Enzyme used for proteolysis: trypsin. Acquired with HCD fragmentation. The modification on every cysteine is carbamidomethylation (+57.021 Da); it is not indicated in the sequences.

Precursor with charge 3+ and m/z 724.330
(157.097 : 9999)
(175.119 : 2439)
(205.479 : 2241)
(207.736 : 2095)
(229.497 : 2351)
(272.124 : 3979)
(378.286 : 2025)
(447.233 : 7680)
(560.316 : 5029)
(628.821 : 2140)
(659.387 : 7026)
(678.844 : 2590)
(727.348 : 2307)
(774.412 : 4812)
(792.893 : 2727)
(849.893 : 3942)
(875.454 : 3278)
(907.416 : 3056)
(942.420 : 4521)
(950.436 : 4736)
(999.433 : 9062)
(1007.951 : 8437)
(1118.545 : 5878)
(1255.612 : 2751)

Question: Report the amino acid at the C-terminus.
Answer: Arginine, i.e. R.

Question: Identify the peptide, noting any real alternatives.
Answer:
  GVDSNNNNTHNETDVINSAR, secure, 99%

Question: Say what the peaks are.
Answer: 157.097 b2, 175.119 y1, 272.124 b3, 447.233 y4, 560.316 y5, 659.387 y6, 727.348 y13-NH3++, 774.412 y7, 849.893 y15++, 875.454 y8, 950.436 y17++, 999.433 y18-NH3++, 1007.951 y18++, 1118.545 y10, 1255.612 y11

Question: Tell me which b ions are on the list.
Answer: b2 and b3.

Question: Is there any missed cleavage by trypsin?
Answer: None present.

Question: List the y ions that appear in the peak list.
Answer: y1, y4, y5, y6, y7, y8, y10, y11, y15, y17 and y18.

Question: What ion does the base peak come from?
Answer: The ion at m/z 157.097 is b2, corresponding to the first 2 residues (GV), charge 1+.